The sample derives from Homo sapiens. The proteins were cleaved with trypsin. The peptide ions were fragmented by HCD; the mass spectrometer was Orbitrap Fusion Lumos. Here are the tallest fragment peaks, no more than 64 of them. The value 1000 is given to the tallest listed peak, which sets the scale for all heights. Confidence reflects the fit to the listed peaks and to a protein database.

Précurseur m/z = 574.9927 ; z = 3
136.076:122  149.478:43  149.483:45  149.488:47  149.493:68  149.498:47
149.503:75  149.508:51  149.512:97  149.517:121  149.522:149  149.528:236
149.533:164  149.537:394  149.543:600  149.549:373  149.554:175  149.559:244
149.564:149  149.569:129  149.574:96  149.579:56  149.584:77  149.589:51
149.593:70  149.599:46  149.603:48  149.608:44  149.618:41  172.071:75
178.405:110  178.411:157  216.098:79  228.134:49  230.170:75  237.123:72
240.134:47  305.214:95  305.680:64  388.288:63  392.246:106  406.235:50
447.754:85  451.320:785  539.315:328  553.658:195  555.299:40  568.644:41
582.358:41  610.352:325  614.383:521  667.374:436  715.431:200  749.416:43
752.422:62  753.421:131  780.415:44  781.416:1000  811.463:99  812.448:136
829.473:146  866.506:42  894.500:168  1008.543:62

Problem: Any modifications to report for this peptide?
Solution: Yes, as follows: a TMTpro tag on the N-terminus and a TMTpro tag on K10.

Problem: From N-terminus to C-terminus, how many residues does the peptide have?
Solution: 10 amino acid residues.

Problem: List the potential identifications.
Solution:
- (+304.21)-SFAGNLNTYK(+304.21) (prob. 99%)

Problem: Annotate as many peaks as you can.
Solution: b5 (781.416); y1 (451.320); y2 (614.383); b4 (667.374); b2 (539.315); b3 (610.352); y3 (715.431); b6 (894.500); y4 (829.473); y4-NH3 (812.448); a5 (753.421); Imm-Y (136.076); b1 (392.246); y4-H2O (811.463); tag ion (305.214); int(NT) (216.098); int(GN) (172.071); b7 (1008.543); y4-H2O^2 (406.235); int(NL) (228.134); a6 (866.506); a3 (582.358)

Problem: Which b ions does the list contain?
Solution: b1, b2, b3, b4, b5, b6 and b7.